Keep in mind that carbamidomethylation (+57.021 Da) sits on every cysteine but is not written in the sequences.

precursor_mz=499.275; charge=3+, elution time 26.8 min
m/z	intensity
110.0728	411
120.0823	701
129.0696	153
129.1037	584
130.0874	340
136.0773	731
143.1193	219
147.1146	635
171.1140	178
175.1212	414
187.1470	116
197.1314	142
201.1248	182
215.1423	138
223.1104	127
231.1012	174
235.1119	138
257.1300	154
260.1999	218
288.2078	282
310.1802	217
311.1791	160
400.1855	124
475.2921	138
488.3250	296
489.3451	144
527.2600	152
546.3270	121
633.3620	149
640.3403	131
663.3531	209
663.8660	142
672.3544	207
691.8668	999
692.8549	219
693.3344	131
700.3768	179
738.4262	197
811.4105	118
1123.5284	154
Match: LGFRPEYSASQLK
How sure: confident
Modifications: none
Formula: C68H106N18O20
Calculated monoisotopic mass: 1494.7831 Da
From protein: Poly [ADP-ribose] polymerase 1 (PARP1, P09874)
Specificity: one end was not made by the enzyme
Fragment matches:
mz,ion
147.1146,y1 +K
260.1999,y2 +L
475.2921,y4 +SQ
546.3270,y5 +A
633.3620,y6 +S
663.3531,y11^2
691.8668,y12^2 +G
171.1140,b2 +LG
700.3768,b6
129.1037,y1-H2O
130.0874,y1-NH3
143.1193,a2
120.0823,immonium F
136.0773,immonium Y

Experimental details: Taxon: Homo sapiens. Recorded for this sample: strain: HK-2; material: cells; treatment: sodium oxalate. Proteolysis was carried out with trypsin. Mass spectrometer Q Exactive, fragmentation HCD.